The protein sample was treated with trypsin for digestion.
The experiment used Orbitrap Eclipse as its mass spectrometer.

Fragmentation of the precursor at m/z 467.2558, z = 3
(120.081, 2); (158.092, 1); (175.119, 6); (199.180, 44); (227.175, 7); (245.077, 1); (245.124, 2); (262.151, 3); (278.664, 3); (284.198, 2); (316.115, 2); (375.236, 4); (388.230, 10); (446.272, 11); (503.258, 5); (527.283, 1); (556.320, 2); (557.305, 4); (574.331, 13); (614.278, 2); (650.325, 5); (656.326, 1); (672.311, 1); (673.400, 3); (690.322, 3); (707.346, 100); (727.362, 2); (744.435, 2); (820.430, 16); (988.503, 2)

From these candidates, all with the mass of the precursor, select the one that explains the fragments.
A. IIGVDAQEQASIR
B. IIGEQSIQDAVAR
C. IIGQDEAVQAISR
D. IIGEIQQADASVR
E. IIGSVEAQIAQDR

Answer: C

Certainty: 99%
Identified fragments: 158.092 y1-NH3, 175.119 y1, 199.180 a2, 227.175 b2, 245.077 int. DE, 245.124 y2-NH3, 262.151 y2, 278.664 y5-H2O^2, 284.198 b3, 316.115 int. DEA, 375.236 y3, 446.272 y4, 527.283 b5, 556.320 y5-H2O, 557.305 y5-NH3, 574.331 y5, 656.326 b6, 673.400 y6, 727.362 b7, 744.435 y7, 988.503 y9
Likely also present: IIGFDNVR [z=2] - 388.230 y3, 503.258 y4, 650.325 y5, 707.346 y6, 820.430 y7